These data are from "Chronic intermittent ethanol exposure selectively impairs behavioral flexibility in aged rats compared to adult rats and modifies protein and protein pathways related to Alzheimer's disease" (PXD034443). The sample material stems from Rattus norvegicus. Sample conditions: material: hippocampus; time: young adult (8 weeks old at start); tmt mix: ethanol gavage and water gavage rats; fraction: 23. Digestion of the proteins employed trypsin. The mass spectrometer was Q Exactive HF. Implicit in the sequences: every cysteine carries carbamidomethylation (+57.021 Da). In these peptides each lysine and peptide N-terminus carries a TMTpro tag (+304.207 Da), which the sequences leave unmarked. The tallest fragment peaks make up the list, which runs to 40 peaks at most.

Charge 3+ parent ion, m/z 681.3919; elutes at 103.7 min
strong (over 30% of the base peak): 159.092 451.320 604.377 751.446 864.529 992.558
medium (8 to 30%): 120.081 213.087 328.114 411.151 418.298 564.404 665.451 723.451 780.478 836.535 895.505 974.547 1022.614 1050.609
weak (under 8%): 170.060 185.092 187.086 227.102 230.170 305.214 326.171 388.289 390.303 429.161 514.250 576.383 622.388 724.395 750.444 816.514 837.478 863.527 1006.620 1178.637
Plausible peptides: {"LWFLWPDDTLK": "very strong, 99%"}
Mods: only the fixed ones; Theoretical neutral mass: 2041.1534 Da; Mass error: +0.2 ppm; Bonds covered: 10 of 10; Stretches of unproven order: none
Peak annotations:
451.320	y1
564.404	y2
665.451	y3
780.478	y4
895.505	y5
992.558	y6
1178.637	y7
418.298	b1
604.377	b2
751.446	b3
864.529	b4
1050.609	b5
974.547	y6-H2O
390.303	a1
576.383	a2
723.451	a3
836.535	a4
1022.614	a5
185.092	int PD-CO
213.087	int PD
328.114	int PDD
429.161	int PDDT
120.081	immonium F
159.092	immonium W
305.214	tag ion